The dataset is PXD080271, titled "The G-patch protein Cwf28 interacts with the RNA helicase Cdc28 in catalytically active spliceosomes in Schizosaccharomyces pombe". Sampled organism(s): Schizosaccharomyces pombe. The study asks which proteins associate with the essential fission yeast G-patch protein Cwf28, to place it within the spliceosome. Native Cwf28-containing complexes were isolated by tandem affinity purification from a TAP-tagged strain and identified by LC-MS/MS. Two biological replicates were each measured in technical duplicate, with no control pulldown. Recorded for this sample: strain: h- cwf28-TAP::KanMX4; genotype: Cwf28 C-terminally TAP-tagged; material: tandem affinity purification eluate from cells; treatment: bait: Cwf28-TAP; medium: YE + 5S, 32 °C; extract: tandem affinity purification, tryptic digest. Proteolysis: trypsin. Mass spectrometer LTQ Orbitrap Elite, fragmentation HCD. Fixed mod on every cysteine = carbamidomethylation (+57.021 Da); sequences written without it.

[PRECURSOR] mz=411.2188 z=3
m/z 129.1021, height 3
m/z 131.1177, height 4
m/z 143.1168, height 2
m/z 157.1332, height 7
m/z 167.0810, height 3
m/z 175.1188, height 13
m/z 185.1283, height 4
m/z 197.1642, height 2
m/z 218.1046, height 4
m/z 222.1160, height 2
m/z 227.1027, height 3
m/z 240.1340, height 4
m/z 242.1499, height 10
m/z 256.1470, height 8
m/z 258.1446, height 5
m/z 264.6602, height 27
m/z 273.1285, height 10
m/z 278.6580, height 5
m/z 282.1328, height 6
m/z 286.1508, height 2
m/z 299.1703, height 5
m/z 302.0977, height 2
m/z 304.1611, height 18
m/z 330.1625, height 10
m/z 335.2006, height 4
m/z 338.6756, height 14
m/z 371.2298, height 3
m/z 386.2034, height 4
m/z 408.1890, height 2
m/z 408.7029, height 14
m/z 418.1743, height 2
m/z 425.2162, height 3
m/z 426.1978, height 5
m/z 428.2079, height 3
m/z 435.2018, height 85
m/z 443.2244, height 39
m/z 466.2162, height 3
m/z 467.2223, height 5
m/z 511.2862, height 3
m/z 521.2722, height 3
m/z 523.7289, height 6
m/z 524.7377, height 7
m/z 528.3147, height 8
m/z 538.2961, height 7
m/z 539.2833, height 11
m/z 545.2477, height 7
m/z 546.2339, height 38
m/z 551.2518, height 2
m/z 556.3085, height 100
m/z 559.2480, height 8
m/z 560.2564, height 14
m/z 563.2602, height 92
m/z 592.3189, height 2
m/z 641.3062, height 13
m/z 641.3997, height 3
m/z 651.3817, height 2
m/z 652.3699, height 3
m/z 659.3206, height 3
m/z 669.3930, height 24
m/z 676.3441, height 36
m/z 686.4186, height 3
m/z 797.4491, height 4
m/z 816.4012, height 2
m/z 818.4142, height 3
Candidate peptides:
1. KEQGILQMER: 99%
Mods: none; Calculated mass: 1230.6391 Da; Precursor error: -3.6 ppm; Backbone bonds with an ion: 8 of 9; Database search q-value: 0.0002; Protein match: Pre-mRNA-splicing factor ATP-dependent RNA helicase-like protein cdc28 (cdc28, Q10752); Order not fixed by the main ion series: K1-E2
Matched peaks:
mz,ion
175.1188,y1
218.1046,y3++
222.1160,b4++
240.1340,b2-H2O
242.1499,LQ internal
258.1446,b2
273.1285,y4-H2O++
278.6580,b5++
282.1328,y4++
286.1508,y2-H2O
299.1703,QGI internal
304.1611,y2
330.1625,y5-NH3++
335.2006,b6++
338.6756,y5++
386.2034,b3
418.1743,y3-NH3
425.2162,b4-H2O
426.1978,b4-NH3
435.2018,y3
443.2244,b4
528.3147,a5
538.2961,b5-H2O
539.2833,b5-NH3
545.2477,y4-H2O
546.2339,y4-NH3
556.3085,b5
563.2602,y4
641.3997,a6
651.3817,b6-H2O
652.3699,b6-NH3
659.3206,y5-NH3
669.3930,b6
676.3441,y5
797.4491,b7